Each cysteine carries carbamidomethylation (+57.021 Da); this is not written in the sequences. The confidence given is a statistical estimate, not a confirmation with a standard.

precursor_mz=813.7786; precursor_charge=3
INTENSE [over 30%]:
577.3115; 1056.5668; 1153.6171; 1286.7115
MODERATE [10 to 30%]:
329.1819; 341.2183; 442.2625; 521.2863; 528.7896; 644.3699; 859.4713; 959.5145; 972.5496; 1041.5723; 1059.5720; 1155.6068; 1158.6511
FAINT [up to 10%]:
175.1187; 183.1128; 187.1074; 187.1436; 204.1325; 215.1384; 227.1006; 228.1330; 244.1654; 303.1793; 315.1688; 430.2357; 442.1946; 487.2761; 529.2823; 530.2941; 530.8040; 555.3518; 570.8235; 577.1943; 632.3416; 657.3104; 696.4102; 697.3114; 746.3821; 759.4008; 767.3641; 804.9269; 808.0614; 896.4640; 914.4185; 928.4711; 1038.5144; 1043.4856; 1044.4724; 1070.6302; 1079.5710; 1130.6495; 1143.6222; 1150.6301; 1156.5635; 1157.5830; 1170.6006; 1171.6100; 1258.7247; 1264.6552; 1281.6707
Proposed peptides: {"TDLRPIYISVQPPSLDVLEQR": "99%"}
Modifications: none; Formula: C109H179N29O34; Precursor error: -1.2 ppm; Intensity explained: 66%; Bonds covered: 12 of 20; Neutral mass: 2438.314 Da; Order not fixed by the main ion series: T1-I6, S14-L15, V17-E19
Assignments:
* 577.3115 = y10++
* 1153.6171 = y10
* 1286.7115 = b11
* 1056.5668 = y9
* 1041.5723 = b9-H2O
* 521.2863 = b9-H2O++
* 1059.5720 = b9
* 1158.6511 = b10
* 859.4713 = b7
* 972.5496 = b8
* 528.7896 = y9++
* 959.5145 = y8
* 644.3699 = y5
* 759.4008 = y6
* 1264.6552 = y11-NH3
* 228.1330 = int VQ
* 632.3416 = y11-H2O++
* 303.1793 = y2
* 187.1074 = int SV
* 430.2357 = b7++
* 530.2941 = b9++
* 1130.6495 = a10
* 1281.6707 = y11
* 696.4102 = b6
* 175.1187 = y1
* 570.8235 = b10-H2O++

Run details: The sample was sourced from Cricetulus griseus. Experimental condition: strain: CHO-K1 (monoclonal antibody producing); material: cells; medium: SFM-II; treatment: 37 °C (no shift). The digestion used trypsin. Measured on Orbitrap Eclipse (HCD).